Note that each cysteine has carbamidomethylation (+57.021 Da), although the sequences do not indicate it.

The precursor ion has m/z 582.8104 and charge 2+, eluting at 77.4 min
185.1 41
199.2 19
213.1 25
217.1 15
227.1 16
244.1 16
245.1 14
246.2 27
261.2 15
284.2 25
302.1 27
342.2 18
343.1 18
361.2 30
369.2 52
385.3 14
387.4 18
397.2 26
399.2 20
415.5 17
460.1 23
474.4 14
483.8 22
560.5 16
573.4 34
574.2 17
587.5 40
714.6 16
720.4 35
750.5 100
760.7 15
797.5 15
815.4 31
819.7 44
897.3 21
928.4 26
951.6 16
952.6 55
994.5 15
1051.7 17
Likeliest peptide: EGPGRPPLDAR
Certainty: low, 55%
Other possibilities: LGPPEPNRER - very low, 5%; other - low, 40%
Different peptides fit this precursor.
Marked peaks (first sequence): 246.2 -> y2; 361.2 -> y3; 474.4 -> y4; 284.2 -> b3; 573.4 -> parent-H2O^2+

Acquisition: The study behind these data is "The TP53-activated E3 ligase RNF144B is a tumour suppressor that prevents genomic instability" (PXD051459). Organism of origin: Mus musculus. The study asks which proteins the TP53 target E3 ubiquitin ligase RNF144B controls during suppression of transformation. Oncogene-expressing (E1A and HRas G12V) mouse embryonic fibroblasts carrying a control shRNA against Renilla luciferase or an shRNA against Rnf144b were compared by label-free steady-state proteomics in three biological replicates each. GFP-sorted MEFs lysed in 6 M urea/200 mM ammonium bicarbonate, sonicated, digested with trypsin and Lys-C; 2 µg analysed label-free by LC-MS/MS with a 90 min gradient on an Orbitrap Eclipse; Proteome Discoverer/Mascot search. Sample details: material: oncogene-expressing (E1A, HRas G12V) mouse embryonic fibroblasts; genotype: Rnf144b knockdown (shRNA); medium: DMEM with 10% FBS. Digestion of the proteins employed trypsin. Mass spectrometer Orbitrap Eclipse, fragmentation HCD. Fragment m/z values are accurate only to about 0.5.